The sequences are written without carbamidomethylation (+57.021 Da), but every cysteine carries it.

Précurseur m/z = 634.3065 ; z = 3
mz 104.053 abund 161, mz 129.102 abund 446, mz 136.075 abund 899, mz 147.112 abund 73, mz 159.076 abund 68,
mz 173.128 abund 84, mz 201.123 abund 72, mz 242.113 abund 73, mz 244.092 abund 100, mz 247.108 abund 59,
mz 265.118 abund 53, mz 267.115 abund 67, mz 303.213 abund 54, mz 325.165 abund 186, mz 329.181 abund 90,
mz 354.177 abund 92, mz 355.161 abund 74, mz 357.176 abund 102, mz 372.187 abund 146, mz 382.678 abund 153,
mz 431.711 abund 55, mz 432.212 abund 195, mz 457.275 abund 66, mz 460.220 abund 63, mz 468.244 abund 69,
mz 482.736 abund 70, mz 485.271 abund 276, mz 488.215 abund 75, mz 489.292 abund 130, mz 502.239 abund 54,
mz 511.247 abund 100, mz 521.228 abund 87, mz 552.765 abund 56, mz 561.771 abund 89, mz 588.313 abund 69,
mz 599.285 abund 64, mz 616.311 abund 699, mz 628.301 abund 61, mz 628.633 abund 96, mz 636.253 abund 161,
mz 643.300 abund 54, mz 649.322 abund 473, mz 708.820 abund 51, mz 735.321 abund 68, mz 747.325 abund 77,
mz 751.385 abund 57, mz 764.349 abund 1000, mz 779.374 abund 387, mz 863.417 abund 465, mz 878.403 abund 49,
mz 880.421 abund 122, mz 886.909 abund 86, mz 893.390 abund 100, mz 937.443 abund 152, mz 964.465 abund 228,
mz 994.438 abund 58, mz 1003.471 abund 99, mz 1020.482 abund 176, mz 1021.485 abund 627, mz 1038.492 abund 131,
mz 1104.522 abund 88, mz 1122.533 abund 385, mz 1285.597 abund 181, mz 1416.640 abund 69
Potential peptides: {"KGADIMYTGTVDCWRK": "99%"}
Modified residues: only the fixed ones; Molecular formula: C82H129N23O25S2; Explained intensity: 92%; Bond coverage: 13 of 15; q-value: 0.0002; Precursor neutral mass: 1899.898 Da; Order not shown by the fragments: G2-D4
Explained peaks: 147.112 -> y1, 303.213 -> y2, 489.292 -> y3, 649.322 -> y4, 325.165 -> y4²⁺, 764.349 -> y5, 382.678 -> y5²⁺, 863.417 -> y6, 432.212 -> y6²⁺, 964.465 -> y7, 482.736 -> y7²⁺, 1021.485 -> y8, 511.247 -> y8²⁺, 1122.533 -> y9, 561.771 -> y9²⁺, 1285.597 -> y10, 643.300 -> y10²⁺, 1416.640 -> y11, 708.820 -> y11²⁺, 886.909 -> y15²⁺, 372.187 -> b4, 485.271 -> b5, 616.311 -> b6, 779.374 -> b7, 880.421 -> b8, 937.443 -> b9, 1038.492 -> b10, 129.102 -> y1-H2O, 747.325 -> y5-NH3, 1003.471 -> y8-H2O, 502.239 -> y8-H2O²⁺, 1104.522 -> y9-H2O, 552.765 -> y9-H2O²⁺, 354.177 -> b4-H2O, 355.161 -> b4-NH3, 468.244 -> b5-NH3, 599.285 -> b6-NH3, 431.711 -> b8-H2O²⁺, 460.220 -> b9-H2O²⁺, 1020.482 -> b10-H2O, 457.275 -> a5, 588.313 -> a6, 751.385 -> a7, 628.301 -> precursor-H2O³⁺, 628.633 -> precursor-NH3³⁺, 159.076 -> int. TG, 173.128 -> int. TV-CO, 201.123 -> int. TV, 244.092 -> int. GAD, 247.108 -> int. YT-H2O, 265.118 -> int. YT, 357.176 -> int. GADI, 104.053 -> imm(M), 136.075 -> imm(Y)

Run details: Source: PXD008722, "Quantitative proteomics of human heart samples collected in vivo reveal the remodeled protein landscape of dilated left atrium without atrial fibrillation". The sample was prepared from Homo sapiens. The sample: material: right atrium biopsy; clinical group: mitral valve regurgitation; fraction: 11. Enzyme used for proteolysis: trypsin. Which instrument and fragmentation? Q Exactive and HCD.